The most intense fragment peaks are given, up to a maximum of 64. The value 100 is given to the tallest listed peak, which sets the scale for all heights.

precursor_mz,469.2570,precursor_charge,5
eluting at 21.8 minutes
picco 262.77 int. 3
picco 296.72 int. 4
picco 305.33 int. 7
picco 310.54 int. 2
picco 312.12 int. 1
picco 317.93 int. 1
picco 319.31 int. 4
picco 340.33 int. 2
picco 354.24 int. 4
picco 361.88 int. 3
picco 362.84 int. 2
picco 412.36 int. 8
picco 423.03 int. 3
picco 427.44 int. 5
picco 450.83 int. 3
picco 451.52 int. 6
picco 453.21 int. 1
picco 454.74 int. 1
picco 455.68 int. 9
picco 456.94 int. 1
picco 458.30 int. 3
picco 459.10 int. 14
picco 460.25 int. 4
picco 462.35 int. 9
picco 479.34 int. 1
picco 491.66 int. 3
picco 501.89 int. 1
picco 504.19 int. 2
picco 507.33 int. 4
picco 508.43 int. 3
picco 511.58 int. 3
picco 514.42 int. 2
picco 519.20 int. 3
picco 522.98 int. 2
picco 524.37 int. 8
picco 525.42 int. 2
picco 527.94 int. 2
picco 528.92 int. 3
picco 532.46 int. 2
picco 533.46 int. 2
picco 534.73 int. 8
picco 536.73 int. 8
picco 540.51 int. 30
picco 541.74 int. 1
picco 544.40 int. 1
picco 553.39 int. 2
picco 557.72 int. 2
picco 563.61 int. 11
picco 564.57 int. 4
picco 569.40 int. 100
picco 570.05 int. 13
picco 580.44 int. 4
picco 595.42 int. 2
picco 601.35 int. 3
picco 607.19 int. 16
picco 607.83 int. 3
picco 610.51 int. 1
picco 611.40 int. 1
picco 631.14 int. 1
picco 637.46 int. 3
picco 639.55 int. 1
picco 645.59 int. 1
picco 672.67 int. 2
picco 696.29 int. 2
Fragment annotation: y13 3+ 540.51, y14 3+ 569.40, y15 3+ 607.19, b5 524.37, b6 637.46, b5 M+1 525.42
Proposed peptide: AKLPNISFKYDNQTYKVQGK
Posterior probability: 0.98
Elemental formula: C107H168N28O31
Monoisotopic mass: 2341.2430 Da
Precursor error: +2.4 ppm
Cleavages seen: 3 of 19
Protein: 46 kDa surface antigen (p46, P0C0J8)
Location: 375-394
Species: Mesomycoplasma hyopneumoniae
Stretches of unproven order: A1-N5, F8-K20

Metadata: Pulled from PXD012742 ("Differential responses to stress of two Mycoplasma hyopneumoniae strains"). Organisms in this study: Mesomycoplasma hyopneumoniae J and Mesomycoplasma hyopneumoniae 7448. The sample: strain: 7448; treatment: control (no stress). Protein cleavage by trypsin. Tandem mass spectra were obtained on LTQ Orbitrap Elite by means of CID fragmentation. MS2 resolution: low (0.5 m/z tolerance).